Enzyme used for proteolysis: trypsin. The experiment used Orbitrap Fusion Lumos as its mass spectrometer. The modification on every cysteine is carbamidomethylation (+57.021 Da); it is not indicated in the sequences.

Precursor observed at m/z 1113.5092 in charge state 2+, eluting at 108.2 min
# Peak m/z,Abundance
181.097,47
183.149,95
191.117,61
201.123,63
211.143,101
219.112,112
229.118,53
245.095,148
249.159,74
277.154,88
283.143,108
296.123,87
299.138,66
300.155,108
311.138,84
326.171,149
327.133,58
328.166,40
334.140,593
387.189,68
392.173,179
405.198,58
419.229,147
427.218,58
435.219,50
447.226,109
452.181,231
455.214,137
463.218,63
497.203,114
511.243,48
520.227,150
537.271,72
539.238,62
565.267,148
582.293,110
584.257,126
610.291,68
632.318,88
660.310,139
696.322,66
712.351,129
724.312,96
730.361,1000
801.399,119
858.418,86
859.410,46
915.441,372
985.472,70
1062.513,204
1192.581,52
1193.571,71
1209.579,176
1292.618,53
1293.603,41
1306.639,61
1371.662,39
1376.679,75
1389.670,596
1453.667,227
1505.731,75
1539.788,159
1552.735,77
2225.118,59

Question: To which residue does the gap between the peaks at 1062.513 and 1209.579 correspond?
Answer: Gap of 147.066 observed, consistent with residue mass 147.068 for phenylalanine (F).

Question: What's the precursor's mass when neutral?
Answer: 2225.004 Da [(m/z − 1.00728) × 2].

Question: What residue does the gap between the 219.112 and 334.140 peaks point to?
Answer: Spacing 115.028 -> aspartate (D), residue mass 115.027.

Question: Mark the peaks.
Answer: {"405.198": "y3", "520.227": "y4", "730.361": "y6", "801.399": "y7", "858.418": "y8", "915.441": "y9", "1062.513": "y10", "1209.579": "y11", "1453.667": "y13", "219.112": "b2", "334.140": "b3", "447.226": "b4", "610.291": "b5", "387.189": "y3-H2O", "712.351": "y6-H2O", "1292.618": "y12-CH4SO", "1389.670": "y13-CH4SO", "1552.735": "y14-CH4SO", "191.117": "a2", "419.229": "a4", "582.293": "a5", "183.149": "int. PL-CO", "201.123": "int. DL-CO", "211.143": "int. PL", "229.118": "int. DL", "245.095": "int. PM(ox)", "249.159": "int. LY-CO", "277.154": "int. LY", "299.138": "int. YY-CO", "300.155": "int. ADL", "326.171": "int. PLD", "327.133": "int. YY", "455.214": "int. PLDE", "463.218": "int. ADLY", "537.271": "int. LYYP", "584.257": "int. PLDEE"}

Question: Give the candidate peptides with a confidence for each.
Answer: FADLYYPM(ox)FFGGAPLDEEK (prob. 0.99)

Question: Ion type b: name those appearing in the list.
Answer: b2, b3, b4 and b5.

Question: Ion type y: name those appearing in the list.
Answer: y3, y4, y6, y7, y8, y9, y10, y11 and y13.